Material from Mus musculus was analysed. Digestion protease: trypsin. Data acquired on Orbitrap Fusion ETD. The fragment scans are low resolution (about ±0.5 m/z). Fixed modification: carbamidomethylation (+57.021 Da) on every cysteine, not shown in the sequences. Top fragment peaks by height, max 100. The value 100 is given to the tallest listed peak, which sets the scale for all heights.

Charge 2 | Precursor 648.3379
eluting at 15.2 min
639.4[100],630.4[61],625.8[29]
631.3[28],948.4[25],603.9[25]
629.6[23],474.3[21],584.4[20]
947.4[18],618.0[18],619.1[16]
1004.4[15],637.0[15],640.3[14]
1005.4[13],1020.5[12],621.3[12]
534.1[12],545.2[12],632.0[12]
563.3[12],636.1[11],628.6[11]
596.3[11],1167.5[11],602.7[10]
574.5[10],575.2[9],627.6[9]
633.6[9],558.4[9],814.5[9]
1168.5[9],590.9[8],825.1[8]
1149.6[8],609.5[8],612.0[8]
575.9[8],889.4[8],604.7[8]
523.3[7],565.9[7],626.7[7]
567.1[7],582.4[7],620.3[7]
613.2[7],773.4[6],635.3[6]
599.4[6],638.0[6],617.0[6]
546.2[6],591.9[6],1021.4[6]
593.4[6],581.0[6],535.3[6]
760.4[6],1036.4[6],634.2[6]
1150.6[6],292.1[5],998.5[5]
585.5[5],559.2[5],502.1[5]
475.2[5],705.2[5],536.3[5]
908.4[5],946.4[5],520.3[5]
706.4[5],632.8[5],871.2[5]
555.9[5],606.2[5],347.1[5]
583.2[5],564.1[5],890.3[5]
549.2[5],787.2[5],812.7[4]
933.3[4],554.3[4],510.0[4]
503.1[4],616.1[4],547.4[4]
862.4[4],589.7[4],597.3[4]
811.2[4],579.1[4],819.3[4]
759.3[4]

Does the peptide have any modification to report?
No, nothing to report.

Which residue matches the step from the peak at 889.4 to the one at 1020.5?
The peaks are 131.1 apart, matching methionine (M) with residue mass 131.0.

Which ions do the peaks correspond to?
m/z 760.4: y6
m/z 889.4: y7
m/z 1020.5: y8
m/z 1167.5: y9
m/z 584.4: y9++
m/z 908.4: b7
m/z 1036.4: b8
m/z 1149.6: b9
m/z 639.4: prec-H2O++
m/z 1021.4: y8 M+1
m/z 1168.5: y9 M+1

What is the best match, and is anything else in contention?
KFMEENEKLK (almost certain, 99%)

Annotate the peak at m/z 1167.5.
Peak m/z 1167.5 -> y9: the last 9 residues (FMEENEKLK), charge 1+.

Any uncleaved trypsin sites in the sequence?
Uncut after K1 and K8; total 2.

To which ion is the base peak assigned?
That's prec-H2O++ at m/z 639.4, in other words the whole peptide after loss of water.